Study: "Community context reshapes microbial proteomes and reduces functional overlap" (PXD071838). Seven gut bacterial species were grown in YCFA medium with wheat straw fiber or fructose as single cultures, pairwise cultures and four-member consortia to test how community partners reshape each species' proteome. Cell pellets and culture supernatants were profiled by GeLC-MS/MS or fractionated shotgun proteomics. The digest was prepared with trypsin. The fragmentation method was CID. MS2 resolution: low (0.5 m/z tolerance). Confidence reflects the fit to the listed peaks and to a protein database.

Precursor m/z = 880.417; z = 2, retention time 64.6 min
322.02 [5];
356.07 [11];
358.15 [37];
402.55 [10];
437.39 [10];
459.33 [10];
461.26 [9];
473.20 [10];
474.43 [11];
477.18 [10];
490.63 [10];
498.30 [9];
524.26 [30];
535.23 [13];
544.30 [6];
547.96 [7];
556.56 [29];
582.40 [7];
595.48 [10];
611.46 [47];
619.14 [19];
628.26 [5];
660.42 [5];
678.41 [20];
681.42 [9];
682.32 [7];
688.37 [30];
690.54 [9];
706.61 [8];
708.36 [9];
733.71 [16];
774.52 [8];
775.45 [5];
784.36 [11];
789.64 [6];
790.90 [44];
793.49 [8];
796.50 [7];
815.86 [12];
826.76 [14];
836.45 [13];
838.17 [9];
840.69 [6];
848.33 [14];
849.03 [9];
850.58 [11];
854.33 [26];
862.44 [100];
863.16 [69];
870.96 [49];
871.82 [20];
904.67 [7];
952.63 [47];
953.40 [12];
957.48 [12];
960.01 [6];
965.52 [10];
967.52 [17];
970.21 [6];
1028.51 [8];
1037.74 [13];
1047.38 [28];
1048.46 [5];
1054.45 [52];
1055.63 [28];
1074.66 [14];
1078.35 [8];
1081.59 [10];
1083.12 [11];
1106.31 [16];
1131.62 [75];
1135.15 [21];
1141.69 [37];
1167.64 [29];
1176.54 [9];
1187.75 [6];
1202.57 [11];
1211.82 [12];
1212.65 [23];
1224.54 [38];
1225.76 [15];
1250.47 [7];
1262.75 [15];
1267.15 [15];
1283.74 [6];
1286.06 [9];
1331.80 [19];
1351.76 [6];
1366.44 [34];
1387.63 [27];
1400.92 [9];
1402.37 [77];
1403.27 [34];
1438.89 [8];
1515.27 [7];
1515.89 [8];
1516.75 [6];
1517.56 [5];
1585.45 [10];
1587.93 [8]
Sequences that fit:
* ESGVYGLSENISSDFR: 90%
PTMs: none
Molecular formula: C75H114N20O29
Matched intensity: 26%
Protein match: Acetate kinase (ackA, A0A1M5T9Y3)
Measured neutral mass: 1758.819 Da
Order not shown by the fragments: S2-V4, E9-I11, S13-R16
Peaks accounted for: y4 524.26, y5 611.46, a7 678.41, b7-H2O 688.37, b8 793.49, y15^2 815.86, prec-H2O^2 870.96, y8 967.52, y9 1054.45, y9 iso1 1055.63, b11-H2O 1131.62, y10 1167.64, y11 1224.54, y12 1387.63